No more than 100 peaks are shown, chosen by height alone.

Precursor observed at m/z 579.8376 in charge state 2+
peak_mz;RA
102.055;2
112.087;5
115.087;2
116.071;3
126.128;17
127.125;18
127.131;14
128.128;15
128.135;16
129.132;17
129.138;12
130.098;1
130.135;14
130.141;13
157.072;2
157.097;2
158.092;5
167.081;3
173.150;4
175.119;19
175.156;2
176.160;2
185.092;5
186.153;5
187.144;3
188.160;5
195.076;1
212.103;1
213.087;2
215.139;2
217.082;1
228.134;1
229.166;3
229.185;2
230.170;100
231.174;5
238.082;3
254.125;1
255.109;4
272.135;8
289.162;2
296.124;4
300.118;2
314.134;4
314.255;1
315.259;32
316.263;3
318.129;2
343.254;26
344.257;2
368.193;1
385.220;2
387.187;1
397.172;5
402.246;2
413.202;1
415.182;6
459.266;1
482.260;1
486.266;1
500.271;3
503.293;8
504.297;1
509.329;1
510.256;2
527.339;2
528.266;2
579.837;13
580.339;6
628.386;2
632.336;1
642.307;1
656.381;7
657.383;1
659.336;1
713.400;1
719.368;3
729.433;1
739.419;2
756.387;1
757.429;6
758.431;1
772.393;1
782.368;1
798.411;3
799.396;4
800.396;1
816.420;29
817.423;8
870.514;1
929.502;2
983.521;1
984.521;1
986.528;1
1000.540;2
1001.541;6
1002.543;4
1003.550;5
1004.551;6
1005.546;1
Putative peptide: [+229.1629]-IPSETLNR [secure]
Modifications: a TMT 6/10/11-plex tag on the N-terminus
Formula: C47[13C]4H88N13[15N]O16
Calculated monoisotopic mass: 1157.6607 Da
Error: -0.1 ppm
Matched intensity: 84%
Cleavages seen: 7 of 7
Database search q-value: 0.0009
From protein: Transforming growth factor-beta-induced protein ig-h3 (TGFBI, Q15582)
Residues: 288-295
Protein's organism: Homo sapiens
Stretches of unproven order: none
Peak assignments:
* 102.06 = E immonium
* 112.09 = R-NH3 immonium
* 126.13 = reporter
* 127.13 = reporter
* 127.13 = reporter
* 128.13 = reporter
* 128.14 = reporter
* 129.13 = reporter
* 129.14 = reporter
* 130.14 = reporter
* 130.14 = reporter
* 157.10 = internal PS-CO
* 158.09 = y(1)-NH3
* 167.08 = internal PS-H2O
* 175.12 = y(1)
* 185.09 = internal PS
* 187.14 = internal TL-CO
* 215.14 = internal TL
* 217.08 = internal SE
* 228.13 = internal LN
* 230.17 = whole tag
* 231.17 = whole tag M+1
* 272.14 = y(2)-NH3
* 289.16 = y(2)
* 296.12 = internal PSE-H2O
* 300.12 = internal SET-H2O
* 314.13 = internal PSE
* 315.26 = a(1)
* 316.26 = a(1) M+1
* 318.13 = internal SET
* 343.25 = b(1)
* 344.26 = b(1) M+1
* 385.22 = y(3)-NH3
* 402.25 = y(3)
* 415.18 = internal PSET
* 486.27 = y(4)-NH3
* 503.29 = y(4)
* 504.30 = y(4) M+1
* 509.33 = b(3)-H2O
* 527.34 = b(3)
* 528.27 = internal PSETL
* 579.84 = precursor++
* 580.34 = precursor++ M+1
* 628.39 = a(4)
* 632.34 = y(5)
* 642.31 = internal PSETLN
* 656.38 = b(4)
* 657.38 = b(4) M+1
* 719.37 = y(6)
* 729.43 = a(5)
* 739.42 = b(5)-H2O
* 757.43 = b(5)
* 758.43 = b(5) M+1
* 798.41 = y(7)-H2O
* 799.40 = y(7)-NH3
* 800.40 = y(7)-NH3 M+1
* 816.42 = y(7)
* 817.42 = y(7) M+1
* 870.51 = b(6)

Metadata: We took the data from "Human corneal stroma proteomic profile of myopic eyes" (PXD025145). The sample is from Homo sapiens. Cross-sectional case-control study comparing the corneal stroma proteome of eyes with low versus high myopia, using lenticules removed during small incision lenticule extraction surgery. Nine eyes per group were pooled into three mixtures per group, labelled with TMT and analysed together in one multiplex split into fractions; key proteins were validated by PRM. Lenticule stroma pooled, SDT lysis, FASP trypsin digestion, TMT labelling (6 channels), high-pH reversed-phase fractionation; nano-LC C18, Q Exactive positive mode, data-dependent top-10 HCD. Sample conditions: run type: fraction series; material: corneal stroma tissue (surgical lenticule); clinical group: myopia; tmt channels: low myopia (3 pools) and high myopia (3 pools); fraction: fraction 5. Enzyme used for proteolysis: trypsin. Instrument: Q Exactive; fragmentation: HCD.